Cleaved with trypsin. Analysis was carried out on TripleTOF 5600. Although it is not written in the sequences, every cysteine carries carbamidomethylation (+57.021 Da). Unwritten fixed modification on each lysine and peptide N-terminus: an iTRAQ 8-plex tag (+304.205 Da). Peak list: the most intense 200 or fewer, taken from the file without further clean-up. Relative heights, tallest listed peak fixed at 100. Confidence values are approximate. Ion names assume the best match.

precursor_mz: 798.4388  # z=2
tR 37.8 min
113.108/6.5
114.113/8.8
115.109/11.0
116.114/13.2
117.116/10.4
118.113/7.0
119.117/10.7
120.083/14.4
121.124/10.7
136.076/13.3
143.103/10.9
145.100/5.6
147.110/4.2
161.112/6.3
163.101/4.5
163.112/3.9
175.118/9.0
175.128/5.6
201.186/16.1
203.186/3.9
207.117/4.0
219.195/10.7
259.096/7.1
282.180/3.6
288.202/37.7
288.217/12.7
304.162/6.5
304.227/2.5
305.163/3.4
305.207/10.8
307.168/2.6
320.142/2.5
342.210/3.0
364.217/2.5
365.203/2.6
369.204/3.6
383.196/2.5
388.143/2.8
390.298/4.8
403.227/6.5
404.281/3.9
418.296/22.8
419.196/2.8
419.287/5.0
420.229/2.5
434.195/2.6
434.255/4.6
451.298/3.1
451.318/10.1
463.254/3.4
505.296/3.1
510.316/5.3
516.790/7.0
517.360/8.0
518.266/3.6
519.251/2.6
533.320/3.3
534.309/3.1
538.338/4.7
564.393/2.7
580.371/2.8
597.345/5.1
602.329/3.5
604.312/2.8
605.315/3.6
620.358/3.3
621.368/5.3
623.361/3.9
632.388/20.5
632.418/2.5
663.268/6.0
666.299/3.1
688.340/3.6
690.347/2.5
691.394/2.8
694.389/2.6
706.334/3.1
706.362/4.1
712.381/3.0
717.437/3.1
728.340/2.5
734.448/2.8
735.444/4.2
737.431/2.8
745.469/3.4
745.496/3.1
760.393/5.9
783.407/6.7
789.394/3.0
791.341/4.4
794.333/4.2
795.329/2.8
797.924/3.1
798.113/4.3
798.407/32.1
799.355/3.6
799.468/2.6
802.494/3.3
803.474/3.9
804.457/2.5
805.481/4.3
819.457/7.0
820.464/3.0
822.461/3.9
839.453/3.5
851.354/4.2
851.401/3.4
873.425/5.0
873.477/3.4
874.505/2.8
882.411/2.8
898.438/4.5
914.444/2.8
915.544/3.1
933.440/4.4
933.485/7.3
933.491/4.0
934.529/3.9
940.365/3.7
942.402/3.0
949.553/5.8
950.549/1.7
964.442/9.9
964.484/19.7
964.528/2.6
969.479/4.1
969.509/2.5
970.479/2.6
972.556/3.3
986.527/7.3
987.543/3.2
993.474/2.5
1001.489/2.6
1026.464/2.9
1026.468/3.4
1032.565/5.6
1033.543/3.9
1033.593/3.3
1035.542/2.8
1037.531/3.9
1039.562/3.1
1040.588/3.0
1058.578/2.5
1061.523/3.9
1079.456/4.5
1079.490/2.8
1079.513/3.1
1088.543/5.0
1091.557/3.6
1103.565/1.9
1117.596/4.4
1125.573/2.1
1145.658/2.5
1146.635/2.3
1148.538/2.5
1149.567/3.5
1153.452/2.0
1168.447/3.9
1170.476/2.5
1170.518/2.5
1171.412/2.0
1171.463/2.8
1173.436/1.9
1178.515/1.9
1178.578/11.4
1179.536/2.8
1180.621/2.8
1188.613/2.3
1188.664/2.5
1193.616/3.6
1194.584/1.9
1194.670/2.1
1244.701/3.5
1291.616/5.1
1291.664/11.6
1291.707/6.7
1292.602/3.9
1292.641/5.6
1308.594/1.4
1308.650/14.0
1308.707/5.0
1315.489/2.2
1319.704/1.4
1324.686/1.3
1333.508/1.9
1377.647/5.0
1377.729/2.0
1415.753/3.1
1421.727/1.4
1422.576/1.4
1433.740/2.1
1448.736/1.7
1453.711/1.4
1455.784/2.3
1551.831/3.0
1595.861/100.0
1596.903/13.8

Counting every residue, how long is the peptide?
11 residues.

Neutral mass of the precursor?
First m/z − 1.00728, then × 2: 1594.863 Da.

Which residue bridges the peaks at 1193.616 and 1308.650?
Gap 115.034: aspartate (D), residue mass 115.027.

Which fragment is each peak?
mz,ion
288.202,y2+
418.296,b1+
632.388,b3+
964.484,y8+
1308.650,b9+
116.114,reporter ion
1178.578,y10+
115.109,reporter ion
119.117,reporter ion
117.116,reporter ion
175.118,y1+
114.113,reporter ion
517.360,b2+
118.113,reporter ion
113.108,reporter ion
403.227,y3+
949.553,b6+
390.298,a1+
1193.616,b8+
518.266,y4+
745.469,b4+
851.401,y7+
802.494,b5+
1079.490,y9+
950.549,b6+ isotope
1421.727,b10+

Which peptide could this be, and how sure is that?
LVDLGFEDDIR - 99%

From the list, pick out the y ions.
y1, y2, y3, y4, y7, y8, y9 and y10.